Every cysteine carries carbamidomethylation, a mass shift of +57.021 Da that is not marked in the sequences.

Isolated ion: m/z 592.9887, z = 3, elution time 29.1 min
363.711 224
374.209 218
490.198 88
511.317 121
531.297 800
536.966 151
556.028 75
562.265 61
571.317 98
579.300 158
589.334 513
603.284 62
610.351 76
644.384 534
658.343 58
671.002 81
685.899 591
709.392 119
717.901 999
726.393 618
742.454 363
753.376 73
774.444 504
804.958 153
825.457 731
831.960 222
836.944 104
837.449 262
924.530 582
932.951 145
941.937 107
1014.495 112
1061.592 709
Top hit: NDIM[+15.9949]LIHVVHGQGSIK
Match confidence: very strong
Chemical formula: C77H129N23O23S | Precursor error: +5.1 ppm | Share of listed intensity explained: 74% | From protein: ATP synthase protein YMF19 (YMF19, P93303) | Precursor neutral mass: 1775.944 Da | Order not fixed by the main ion series: G11-K16
Peak assignments: [(490.198, "b4+"), (531.297, "y10++"), (571.317, "y6-H2O+"), (589.334, "y6+"), (603.284, "b5+"), (644.384, "y12++"), (685.899, "y13-CH4SO++"), (709.392, "y13-NH3++"), (717.901, "y13++"), (726.393, "y7+"), (774.444, "y14++"), (825.457, "y8+"), (831.960, "y15++"), (924.530, "y9+"), (1061.592, "y10+")]

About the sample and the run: Source species: Arabidopsis thaliana. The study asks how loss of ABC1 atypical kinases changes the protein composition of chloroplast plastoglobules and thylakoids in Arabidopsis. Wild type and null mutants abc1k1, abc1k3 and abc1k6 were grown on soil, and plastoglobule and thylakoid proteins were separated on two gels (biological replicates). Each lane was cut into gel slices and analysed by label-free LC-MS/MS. Experimental condition: strain: Col-0; time: 2.5 weeks growth; medium: soil, 16 hour photoperiod. Cleaved with trypsin. Instrument: Q Exactive.